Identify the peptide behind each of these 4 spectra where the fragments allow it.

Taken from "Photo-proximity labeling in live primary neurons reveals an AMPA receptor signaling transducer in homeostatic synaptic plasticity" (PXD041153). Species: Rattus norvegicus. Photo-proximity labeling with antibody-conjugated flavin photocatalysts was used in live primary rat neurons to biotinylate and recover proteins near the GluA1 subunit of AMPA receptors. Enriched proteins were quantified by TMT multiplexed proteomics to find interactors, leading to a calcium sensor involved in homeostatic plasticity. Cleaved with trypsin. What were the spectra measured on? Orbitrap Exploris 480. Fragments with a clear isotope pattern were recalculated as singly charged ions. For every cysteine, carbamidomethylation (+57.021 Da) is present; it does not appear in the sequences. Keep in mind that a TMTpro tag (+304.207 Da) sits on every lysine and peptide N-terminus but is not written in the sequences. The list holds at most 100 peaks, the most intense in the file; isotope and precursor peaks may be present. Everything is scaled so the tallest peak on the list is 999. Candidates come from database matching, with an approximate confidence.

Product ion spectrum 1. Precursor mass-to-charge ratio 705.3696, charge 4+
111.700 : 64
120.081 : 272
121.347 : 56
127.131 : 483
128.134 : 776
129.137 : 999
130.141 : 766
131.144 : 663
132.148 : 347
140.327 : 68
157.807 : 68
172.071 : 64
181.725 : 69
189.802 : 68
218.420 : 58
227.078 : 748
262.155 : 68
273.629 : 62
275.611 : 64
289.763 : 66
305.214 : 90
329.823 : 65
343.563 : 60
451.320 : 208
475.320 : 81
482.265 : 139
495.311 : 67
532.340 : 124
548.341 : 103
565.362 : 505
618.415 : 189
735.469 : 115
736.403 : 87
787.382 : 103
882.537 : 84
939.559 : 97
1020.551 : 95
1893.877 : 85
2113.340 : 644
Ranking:
1) GIGM[+15.9949]GNLGPAGM[+15.9949]GMEGIGFGINK	45%
2) GIGM[+15.9949]GNLGPAGMGM[+15.9949]EGIGFGINK	45%
The fragments leave the site open.
Protein match: Heterogeneous nuclear ribonucleoprotein M (Hnrnpm, Q62826); Protein positions: 283-305; Organism: Rattus norvegicus; Precursor neutral mass: 2817.449 Da
Fragment assignments (top candidate): 120.08 (imm(F)), 127.13 (reporter ion), 128.13 (reporter ion), 129.14 (reporter ion), 130.14 (reporter ion), 131.14 (reporter ion), 132.15 (reporter ion), 305.21 (tag ion), 451.32 (y1), 475.32 (b2), 532.34 (b3), 548.34 (y2-NH3), 565.36 (y2), 735.47 (y4), 736.40 (b5), 882.54 (y5), 939.56 (y6), 1020.55 (b8)

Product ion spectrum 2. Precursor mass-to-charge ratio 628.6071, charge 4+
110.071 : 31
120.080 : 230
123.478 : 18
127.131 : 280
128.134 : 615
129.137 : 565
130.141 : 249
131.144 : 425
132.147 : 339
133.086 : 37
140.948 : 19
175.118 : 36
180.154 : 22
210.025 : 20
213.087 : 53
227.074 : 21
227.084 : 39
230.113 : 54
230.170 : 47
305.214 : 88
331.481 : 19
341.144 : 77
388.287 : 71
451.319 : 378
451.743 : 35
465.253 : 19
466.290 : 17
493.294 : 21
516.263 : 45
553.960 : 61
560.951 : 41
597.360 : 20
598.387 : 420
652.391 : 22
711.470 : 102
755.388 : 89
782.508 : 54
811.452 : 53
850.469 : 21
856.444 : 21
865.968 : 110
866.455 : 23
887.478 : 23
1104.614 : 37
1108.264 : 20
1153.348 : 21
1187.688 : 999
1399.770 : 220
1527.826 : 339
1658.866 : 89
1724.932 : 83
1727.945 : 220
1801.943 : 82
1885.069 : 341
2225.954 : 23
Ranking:
1) TSFDKPDQMAALFK	99%
Share of listed intensity explained: 76%; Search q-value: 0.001; Protein match: Nck-associated protein 1 (Nckap1, P55161); Protein positions: 882-895; Organism: Rattus norvegicus; Precursor neutral mass: 2510.399 Da
Fragment assignments: 120.08 (imm(F)), 127.13 (reporter ion), 128.13 (reporter ion), 129.14 (reporter ion), 130.14 (reporter ion), 131.14 (reporter ion), 132.15 (reporter ion), 213.09 (PD internal), 305.21 (tag ion), 341.14 (PDQ internal), 451.32 (y1), 493.29 (b2), 598.39 (y2), 711.47 (y3), 755.39 (b4), 782.51 (y4), 856.44 (b10-H2O++), 1187.69 (b5), 1399.77 (b7), 1527.83 (b8), 1658.87 (b9)

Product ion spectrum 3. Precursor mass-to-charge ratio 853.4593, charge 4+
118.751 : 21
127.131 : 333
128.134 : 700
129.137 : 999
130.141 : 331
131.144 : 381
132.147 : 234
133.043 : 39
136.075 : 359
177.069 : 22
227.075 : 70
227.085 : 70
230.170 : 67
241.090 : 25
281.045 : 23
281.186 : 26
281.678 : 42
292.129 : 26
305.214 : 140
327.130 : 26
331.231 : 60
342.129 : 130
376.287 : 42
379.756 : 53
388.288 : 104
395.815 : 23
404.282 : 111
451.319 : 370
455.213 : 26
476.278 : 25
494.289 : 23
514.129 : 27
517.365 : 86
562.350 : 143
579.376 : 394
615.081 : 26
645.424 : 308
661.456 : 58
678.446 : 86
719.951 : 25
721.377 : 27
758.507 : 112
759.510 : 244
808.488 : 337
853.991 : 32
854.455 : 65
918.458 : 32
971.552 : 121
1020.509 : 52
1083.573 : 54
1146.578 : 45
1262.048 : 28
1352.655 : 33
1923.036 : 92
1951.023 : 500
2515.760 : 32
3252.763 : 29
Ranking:
1) VLQYYQECEKPEDLGSANVQK	90%
Share of listed intensity explained: 74%; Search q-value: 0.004; Precursor neutral mass: 3409.808 Da
Fragment assignments: 127.13 (reporter ion), 128.13 (reporter ion), 129.14 (reporter ion), 130.14 (reporter ion), 131.14 (reporter ion), 132.15 (reporter ion), 133.04 (imm(C(cam))), 136.08 (imm(Y)), 281.68 (y2-NH3++), 292.13 (QY internal), 305.21 (tag ion), 327.13 (YY internal), 342.13 (PED internal), 376.29 (a1), 404.28 (b1), 451.32 (y1), 455.21 (PEDL internal), 517.37 (b2), 562.35 (y2-NH3), 579.38 (y2), 645.42 (b3), 678.45 (y3), 808.49 (b4), 971.55 (b5), 1083.57 (y14-NH3++)

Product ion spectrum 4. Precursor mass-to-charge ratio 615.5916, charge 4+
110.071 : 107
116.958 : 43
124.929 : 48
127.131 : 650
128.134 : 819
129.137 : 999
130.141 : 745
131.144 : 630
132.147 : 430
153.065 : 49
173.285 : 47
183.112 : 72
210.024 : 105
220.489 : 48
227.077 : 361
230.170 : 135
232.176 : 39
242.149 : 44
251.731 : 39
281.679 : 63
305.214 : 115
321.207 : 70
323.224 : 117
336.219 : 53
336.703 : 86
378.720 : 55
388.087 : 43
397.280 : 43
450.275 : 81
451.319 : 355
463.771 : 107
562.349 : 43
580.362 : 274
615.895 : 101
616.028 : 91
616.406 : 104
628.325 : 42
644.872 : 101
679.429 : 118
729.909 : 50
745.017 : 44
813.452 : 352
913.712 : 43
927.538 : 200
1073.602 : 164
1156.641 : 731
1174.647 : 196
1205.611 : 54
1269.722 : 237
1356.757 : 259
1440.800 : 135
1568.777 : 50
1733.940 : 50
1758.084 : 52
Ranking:
1) VNTHGIFTISTASM[+15.9949]VEK	99%
Share of listed intensity explained: 74%; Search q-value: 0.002; Protein match: Heat shock protein 105 kDa (Hsph1, Q66HA8); Protein positions: 484-500; Organism: Rattus norvegicus; Precursor neutral mass: 2458.337 Da
Fragment assignments: 110.07 (imm(H)), 127.13 (reporter ion), 128.13 (reporter ion), 129.14 (reporter ion), 130.14 (reporter ion), 131.14 (reporter ion), 132.15 (reporter ion), 281.68 (y2-H2O++), 305.21 (tag ion), 378.72 (b4++), 451.32 (y1), 463.77 (b6++), 562.35 (y2-H2O), 580.36 (y2), 679.43 (y3), 813.45 (b5), 1073.60 (b7), 1156.64 (b8-H2O), 1174.65 (b8), 1269.72 (b9-H2O), 1356.76 (b10-H2O)